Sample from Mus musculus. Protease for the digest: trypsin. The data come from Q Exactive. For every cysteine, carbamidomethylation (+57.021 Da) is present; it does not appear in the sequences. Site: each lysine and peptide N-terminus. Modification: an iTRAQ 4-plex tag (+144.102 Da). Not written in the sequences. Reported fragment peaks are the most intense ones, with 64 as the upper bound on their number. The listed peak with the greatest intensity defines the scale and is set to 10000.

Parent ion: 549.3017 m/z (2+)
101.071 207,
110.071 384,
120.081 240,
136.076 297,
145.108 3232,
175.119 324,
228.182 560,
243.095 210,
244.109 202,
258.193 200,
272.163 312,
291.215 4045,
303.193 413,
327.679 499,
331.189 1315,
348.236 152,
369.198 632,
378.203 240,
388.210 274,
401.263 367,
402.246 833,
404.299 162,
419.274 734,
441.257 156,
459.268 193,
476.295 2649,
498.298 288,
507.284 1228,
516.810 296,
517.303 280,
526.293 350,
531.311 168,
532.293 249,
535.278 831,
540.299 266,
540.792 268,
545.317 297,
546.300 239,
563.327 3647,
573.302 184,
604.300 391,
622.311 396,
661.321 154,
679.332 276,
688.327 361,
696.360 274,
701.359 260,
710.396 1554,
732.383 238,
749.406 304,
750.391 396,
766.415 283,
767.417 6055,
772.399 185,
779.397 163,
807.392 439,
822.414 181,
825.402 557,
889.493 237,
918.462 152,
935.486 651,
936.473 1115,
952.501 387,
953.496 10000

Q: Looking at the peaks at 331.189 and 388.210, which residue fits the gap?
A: Peak-to-peak difference 57.021; matches glycine (G), residue mass 57.021.

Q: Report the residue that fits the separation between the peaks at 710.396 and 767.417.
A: Gap 57.021: glycine (G), residue mass 57.021.

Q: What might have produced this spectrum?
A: WGFSGQK
Probability correct: 0.99

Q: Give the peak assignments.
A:
Imm-Q: 101.071
Imm-F: 120.081
whole tag: 145.108
y1: 291.215
a1: 303.193
b1: 331.189
b2: 388.210
y2-18: 401.263
y2-17: 402.246
y2: 419.274
y3-17: 459.268
y3: 476.295
a3: 507.284
b3: 535.278
precursor-18^2: 540.299
precursor-17^2: 540.792
y4-18: 545.317
y4-17: 546.300
y4: 563.327
b4-18: 604.300
b4: 622.311
b5-18: 661.321
b5: 679.332
y5: 710.396
y6-18: 749.406
y6-17: 750.391
y6: 767.417
a6: 779.397
b6: 807.392

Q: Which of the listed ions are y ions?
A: y1, y2, y3, y4, y5 and y6.

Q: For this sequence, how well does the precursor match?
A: theoretical_mz=549.3027; error=-1.9 ppm.

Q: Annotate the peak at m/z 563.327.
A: That's y4 at m/z 563.327, in other words the last 4 residues (SGQK), charge 1+.

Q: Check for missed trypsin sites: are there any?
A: It has none.